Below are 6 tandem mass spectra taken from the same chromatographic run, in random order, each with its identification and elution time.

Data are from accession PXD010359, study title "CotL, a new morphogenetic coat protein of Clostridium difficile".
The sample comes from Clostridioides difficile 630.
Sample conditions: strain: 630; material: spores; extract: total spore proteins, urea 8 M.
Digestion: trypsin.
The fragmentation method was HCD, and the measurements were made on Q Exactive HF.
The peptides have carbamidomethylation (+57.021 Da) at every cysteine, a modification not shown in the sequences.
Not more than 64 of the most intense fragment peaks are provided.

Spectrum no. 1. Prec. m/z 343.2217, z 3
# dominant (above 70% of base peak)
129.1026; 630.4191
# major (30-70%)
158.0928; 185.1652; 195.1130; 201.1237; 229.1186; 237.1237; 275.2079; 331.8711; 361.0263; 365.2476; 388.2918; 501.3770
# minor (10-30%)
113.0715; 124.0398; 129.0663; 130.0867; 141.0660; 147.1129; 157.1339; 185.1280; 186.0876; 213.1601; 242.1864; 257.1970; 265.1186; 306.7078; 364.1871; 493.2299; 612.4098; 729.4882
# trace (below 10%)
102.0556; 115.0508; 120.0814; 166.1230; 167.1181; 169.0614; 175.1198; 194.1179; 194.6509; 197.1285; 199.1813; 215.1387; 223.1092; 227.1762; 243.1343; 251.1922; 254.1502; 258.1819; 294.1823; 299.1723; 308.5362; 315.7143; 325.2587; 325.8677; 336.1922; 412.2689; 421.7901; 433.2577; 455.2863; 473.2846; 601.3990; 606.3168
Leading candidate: NALVEIIKK - near certain
Marked peaks: 102.0556 imm E; 129.1026 y1-H2O; 130.0867 y1-NH3; 147.1129 y1; 157.1339 AL-CO internal; 158.0928 a2; 169.0614 b2-NH3; 185.1280 AL internal; 185.1652 LV-CO internal; 186.0876 b2; 194.6509 y3++; 199.1813 II-CO internal; 201.1237 VE-CO internal; 213.1601 LV internal; 215.1387 EI-CO internal; 227.1762 II internal; 229.1186 VE internal; 242.1864 IK internal; 243.1343 EI internal; 251.1922 y4++; 257.1970 y2-H2O; 258.1819 y2-NH3; 275.2079 y2; 299.1723 b3; 306.7078 y5-H2O++; 315.7143 y5++; 365.2476 y6++; 388.2918 y3; 421.7901 y7++; 455.2863 LVEI internal; 501.3770 y4; 612.4098 y5-H2O; 630.4191 y5; 729.4882 y6
RT (min): 46.3

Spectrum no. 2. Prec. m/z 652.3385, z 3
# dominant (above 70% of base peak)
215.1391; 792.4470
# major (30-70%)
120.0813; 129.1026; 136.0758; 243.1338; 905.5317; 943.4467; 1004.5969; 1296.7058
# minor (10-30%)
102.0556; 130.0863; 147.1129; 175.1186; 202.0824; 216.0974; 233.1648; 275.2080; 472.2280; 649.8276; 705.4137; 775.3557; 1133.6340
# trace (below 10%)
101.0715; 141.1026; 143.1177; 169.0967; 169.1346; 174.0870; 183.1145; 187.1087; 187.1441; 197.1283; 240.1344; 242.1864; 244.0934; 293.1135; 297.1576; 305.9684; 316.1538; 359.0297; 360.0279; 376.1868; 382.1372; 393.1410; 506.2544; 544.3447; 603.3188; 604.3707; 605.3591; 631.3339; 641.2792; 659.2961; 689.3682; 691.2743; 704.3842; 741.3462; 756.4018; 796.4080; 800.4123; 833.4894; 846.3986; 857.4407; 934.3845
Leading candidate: LENSSQYEVLSTSELKK - near certain
Marked peaks: 101.0715 imm Q; 102.0556 imm E; 129.1026 y1-H2O; 130.0863 y1-NH3; 136.0758 imm Y; 147.1129 y1; 174.0870 NS-CO internal; 202.0824 NS internal; 215.1391 a2; 216.0974 SQ internal; 242.1864 LK internal; 243.1338 b2; 244.0934 EN internal; 275.2080 y2; 293.1135 YE internal; 604.3707 y5; 659.2961 b6; 705.4137 y6; 756.4018 y13++; 792.4470 y7; 905.5317 y8; 934.3845 b8-NH3; 1004.5969 y9; 1133.6340 y10; 1296.7058 y11
RT (min): 49.0

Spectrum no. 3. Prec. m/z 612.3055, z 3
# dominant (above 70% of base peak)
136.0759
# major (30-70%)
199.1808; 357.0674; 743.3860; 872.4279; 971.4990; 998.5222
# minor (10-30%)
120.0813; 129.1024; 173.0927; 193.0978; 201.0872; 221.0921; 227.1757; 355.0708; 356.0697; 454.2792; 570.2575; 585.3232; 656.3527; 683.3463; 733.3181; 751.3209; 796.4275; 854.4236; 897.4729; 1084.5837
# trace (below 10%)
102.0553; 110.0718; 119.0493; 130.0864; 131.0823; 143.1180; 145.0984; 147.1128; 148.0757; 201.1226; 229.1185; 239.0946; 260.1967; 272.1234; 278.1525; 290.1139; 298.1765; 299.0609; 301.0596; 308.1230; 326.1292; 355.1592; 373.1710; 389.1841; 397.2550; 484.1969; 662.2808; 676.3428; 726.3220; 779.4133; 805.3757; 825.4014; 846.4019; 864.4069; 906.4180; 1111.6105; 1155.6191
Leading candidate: YGSATAEALVESAMGHIK - near certain
Marked peaks: 102.0553 imm E; 110.0718 imm H; 129.1024 y1-H2O; 130.0864 y1-NH3; 136.0759 imm Y; 145.0984 AT-CO internal; 147.1128 y1; 173.0927 AT internal; 193.0978 a2; 201.0872 AE internal; 201.1226 VE-CO internal; 221.0921 b2; 229.1185 VE internal; 260.1967 y2; 272.1234 AEA internal; 290.1139 b3-H2O; 308.1230 b3; 326.1292 MGH internal; 373.1710 ATAE internal; 397.2550 y3; 454.2792 y4; 585.3232 y5; 656.3527 y6; 662.2808 b7-H2O; 733.3181 b8-H2O; 743.3860 y7; 751.3209 b8; 846.4019 b9-H2O; 854.4236 y8-H2O; 864.4069 b9; 872.4279 y8; 971.4990 y9; 1084.5837 y10; 1155.6191 y11
Looks chimeric with: ILTTLLYEMK/2 at m/z 612.85, with 227.1757 b2; 278.1525 y2; 570.2575 y4; 683.3463 y5; 796.4275 y6; 897.4729 y7; 998.5222 y8; 1111.6105 y9
RT (min): 82.3

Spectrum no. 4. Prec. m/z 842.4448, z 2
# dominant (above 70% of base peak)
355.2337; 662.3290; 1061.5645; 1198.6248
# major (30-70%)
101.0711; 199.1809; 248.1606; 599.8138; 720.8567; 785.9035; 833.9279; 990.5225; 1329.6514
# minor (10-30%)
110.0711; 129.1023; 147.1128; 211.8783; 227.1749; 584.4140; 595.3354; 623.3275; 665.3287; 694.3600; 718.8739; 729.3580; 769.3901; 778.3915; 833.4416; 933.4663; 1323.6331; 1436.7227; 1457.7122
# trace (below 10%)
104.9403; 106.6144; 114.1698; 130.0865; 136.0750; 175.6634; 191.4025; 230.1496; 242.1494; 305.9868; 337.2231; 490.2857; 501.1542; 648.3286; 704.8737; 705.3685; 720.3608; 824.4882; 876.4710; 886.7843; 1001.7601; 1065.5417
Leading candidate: ILQMHANTREEITK - near certain
Marked peaks: 101.0711 imm Q; 110.0711 imm H; 129.1023 y1-H2O; 130.0865 y1-NH3; 147.1128 y1; 199.1809 a2; 227.1749 b2; 230.1496 y2-H2O; 242.1494 LQ internal; 248.1606 y2; 337.2231 b3-H2O; 355.2337 b3; 490.2857 y4; 595.3354 a5; 599.8138 y10++; 623.3275 b5; 662.3290 b11++; 665.3287 y11++; 694.3600 b6; 718.8739 b12++; 720.3608 y12-H2O++; 720.8567 y12-NH3++; 729.3580 y12++; 769.3901 b13++; 785.9035 y13++; 833.4416 p-H2O++; 833.9279 p-NH3++; 876.4710 y7; 990.5225 y8; 1061.5645 y9; 1065.5417 b9; 1198.6248 y10; 1323.6331 b11; 1329.6514 y11; 1436.7227 b12; 1457.7122 y12
RT (min): 28.7

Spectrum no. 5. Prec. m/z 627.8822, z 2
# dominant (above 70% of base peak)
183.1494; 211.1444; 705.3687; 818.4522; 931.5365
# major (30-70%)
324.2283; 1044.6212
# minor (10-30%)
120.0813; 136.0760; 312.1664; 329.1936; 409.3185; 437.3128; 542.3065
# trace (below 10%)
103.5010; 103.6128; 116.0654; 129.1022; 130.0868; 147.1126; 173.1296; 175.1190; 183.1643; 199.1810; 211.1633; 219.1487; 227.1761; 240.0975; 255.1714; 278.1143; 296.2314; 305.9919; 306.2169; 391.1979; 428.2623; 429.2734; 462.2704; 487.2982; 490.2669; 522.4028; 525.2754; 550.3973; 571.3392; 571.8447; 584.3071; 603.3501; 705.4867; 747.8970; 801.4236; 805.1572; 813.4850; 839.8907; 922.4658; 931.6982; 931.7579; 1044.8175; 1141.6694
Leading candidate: LPIILYNVPGR - near certain
Marked peaks: 136.0760 imm Y; 175.1190 y1; 183.1494 a2; 199.1810 II-CO internal; 211.1444 b2; 227.1761 II internal; 278.1143 YN internal; 296.2314 a3; 306.2169 b3-H2O; 312.1664 y3-NH3; 324.2283 b3; 329.1936 y3; 391.1979 LYN internal; 409.3185 a4; 428.2623 y4; 437.3128 b4; 490.2669 LYNV internal; 522.4028 a5; 525.2754 y5-NH3; 542.3065 y5; 550.3973 b5; 571.3392 y10++; 571.8447 y10++ isotope; 705.3687 y6; 801.4236 y7-NH3; 818.4522 y7; 931.5365 y8; 1044.6212 y9; 1141.6694 y10
RT (min): 82.2

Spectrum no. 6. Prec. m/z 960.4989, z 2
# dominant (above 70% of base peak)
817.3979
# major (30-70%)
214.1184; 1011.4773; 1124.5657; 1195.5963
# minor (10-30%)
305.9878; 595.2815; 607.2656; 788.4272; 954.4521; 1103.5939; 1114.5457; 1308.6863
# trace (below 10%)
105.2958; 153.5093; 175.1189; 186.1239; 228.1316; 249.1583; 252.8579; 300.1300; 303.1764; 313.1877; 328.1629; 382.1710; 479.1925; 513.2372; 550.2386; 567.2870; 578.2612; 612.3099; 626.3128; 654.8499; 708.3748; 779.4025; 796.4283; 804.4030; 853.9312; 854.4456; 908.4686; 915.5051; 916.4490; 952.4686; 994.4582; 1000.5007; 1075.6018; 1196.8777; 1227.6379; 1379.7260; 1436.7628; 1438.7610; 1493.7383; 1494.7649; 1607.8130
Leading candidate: VNVNGGAIAIGHPIGCSGAR - near certain
Marked peaks: 175.1189 y1; 186.1239 a2; 214.1184 b2; 300.1300 NGGA internal; 303.1764 y3; 313.1877 b3; 328.1629 NVN internal; 550.2386 y5; 595.2815 b7-NH3; 607.2656 y6; 612.3099 b7; 654.8499 y13++; 708.3748 b8-NH3; 779.4025 b9-NH3; 796.4283 b9; 804.4030 y17++; 817.3979 y8; 853.9312 y18++; 954.4521 y9; 994.4582 y10-NH3; 1011.4773 y10; 1075.6018 a12; 1103.5939 b12; 1124.5657 y11; 1195.5963 y12; 1308.6863 y13; 1379.7260 y14; 1436.7628 y15; 1493.7383 y16; 1607.8130 y17
RT (min): 50.0